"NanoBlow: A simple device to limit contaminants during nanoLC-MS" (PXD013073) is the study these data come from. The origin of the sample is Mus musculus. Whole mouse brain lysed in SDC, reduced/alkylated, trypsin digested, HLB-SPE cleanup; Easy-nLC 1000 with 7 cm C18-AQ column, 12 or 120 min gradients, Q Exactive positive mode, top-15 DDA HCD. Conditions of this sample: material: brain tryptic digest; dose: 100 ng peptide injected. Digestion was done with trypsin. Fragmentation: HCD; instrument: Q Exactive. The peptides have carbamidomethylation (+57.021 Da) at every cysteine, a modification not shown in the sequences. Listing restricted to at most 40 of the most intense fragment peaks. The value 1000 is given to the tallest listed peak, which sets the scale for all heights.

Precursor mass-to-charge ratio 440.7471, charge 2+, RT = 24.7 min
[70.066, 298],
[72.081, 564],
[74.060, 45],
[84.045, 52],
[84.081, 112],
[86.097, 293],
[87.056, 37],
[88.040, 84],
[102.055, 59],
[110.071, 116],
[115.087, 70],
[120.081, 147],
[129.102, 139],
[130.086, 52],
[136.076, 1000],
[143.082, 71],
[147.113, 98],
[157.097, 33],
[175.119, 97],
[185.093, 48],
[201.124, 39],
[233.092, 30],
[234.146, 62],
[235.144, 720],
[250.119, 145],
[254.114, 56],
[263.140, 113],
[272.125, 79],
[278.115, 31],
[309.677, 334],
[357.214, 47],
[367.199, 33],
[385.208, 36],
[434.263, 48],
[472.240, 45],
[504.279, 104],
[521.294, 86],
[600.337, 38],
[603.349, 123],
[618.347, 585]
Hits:
* VYPSSLSK: secure
Calculated monoisotopic mass: 879.4702 Da
Cleavages seen: 5 of 7
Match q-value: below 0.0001
Source protein: Cullin-associated NEDD8-dissociated protein 1 (Cand1, Q6ZQ38)
Observed mass: 879.480 Da
Residues whose order the peaks leave open: V1-Y2, S5-L6
Marked peaks:
P immonium 70.07
V immonium 72.08
K-NH3 immonium 84.08
L/I immonium 86.10
y1-H2O+ 129.10
y1-NH3+ 130.09
Y immonium 136.08
y1+ 147.11
int. PS-CO 157.10
int. PS 185.09
int. SL 201.12
y2+ 234.15
a2+ 235.14
int. PSS-H2O 254.11
b2+ 263.14
int. PSS 272.13
y6++ 309.68
int. PSSL 385.21
y4+ 434.26
int. PSSLS 472.24
y5+ 521.29
y6-H2O+ 600.34
y6+ 618.35